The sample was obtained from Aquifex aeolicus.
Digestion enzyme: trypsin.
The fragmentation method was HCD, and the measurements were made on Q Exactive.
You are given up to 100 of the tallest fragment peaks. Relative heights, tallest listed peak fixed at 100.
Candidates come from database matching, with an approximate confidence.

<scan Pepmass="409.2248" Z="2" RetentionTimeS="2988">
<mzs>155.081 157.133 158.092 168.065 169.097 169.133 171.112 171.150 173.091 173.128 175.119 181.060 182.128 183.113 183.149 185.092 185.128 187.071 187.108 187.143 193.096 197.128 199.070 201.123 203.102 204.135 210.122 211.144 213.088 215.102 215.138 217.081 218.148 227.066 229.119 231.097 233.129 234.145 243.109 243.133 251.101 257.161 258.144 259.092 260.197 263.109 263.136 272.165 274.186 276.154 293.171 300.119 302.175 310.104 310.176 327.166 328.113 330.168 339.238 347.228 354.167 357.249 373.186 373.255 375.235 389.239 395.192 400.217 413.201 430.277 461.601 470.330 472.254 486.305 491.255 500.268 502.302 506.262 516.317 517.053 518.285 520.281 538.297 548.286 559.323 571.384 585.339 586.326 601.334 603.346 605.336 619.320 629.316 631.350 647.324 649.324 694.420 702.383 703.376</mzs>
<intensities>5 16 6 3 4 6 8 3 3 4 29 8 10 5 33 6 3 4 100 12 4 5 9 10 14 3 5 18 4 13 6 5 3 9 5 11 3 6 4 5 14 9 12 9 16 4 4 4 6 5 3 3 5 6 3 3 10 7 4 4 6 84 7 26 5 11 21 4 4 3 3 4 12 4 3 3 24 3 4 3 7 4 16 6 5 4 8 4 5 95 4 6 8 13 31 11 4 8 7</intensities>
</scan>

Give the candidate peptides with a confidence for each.
DVTEVVR (0.95)

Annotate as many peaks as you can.
158.092 is y1-NH3, 175.119 is y1, 187.108 is a2, 215.102 is b2, 257.161 is y2-NH3, 274.186 is y2, 293.171 is y5-H2O²⁺, 302.175 is y5²⁺, 330.168 is int VTE, 373.255 is y3, 400.217 is precursor-H2O²⁺, 502.302 is y4, 585.339 is y5-H2O, 603.346 is y5